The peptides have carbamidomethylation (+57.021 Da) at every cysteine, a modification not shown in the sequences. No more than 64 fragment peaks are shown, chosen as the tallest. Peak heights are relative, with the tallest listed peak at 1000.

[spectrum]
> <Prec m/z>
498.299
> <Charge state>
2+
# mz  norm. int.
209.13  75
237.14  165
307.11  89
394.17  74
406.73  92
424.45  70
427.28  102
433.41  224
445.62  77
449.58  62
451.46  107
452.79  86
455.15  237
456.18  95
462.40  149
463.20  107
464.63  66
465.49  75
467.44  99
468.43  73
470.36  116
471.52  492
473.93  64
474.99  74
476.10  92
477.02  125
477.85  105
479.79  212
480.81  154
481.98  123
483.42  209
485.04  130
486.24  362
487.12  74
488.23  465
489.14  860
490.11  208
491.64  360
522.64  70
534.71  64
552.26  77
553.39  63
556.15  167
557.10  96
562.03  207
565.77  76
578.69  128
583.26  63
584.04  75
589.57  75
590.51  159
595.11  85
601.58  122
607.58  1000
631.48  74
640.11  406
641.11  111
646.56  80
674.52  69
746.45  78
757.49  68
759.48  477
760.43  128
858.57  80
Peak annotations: {"p-H2O²⁺": 489.14, "y7": 759.48, "b2": 237.14, "y7 M+1": 760.43, "y8": 858.57, "a2": 209.13}
Candidate sequences:
- HVLVTLGEK, 35%
- HVP[Oxidation]LK[Oxidation]IEK, 25%
Precursor neutral mass: 994.583 Da

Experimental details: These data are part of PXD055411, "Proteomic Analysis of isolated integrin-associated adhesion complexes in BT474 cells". Derived from Homo sapiens. Experimental condition: strain: BT474; material: isolated integrin-associated adhesion complexes. MS/MS acquired on LTQ FT. Fragment tolerance: 0.5 m/z.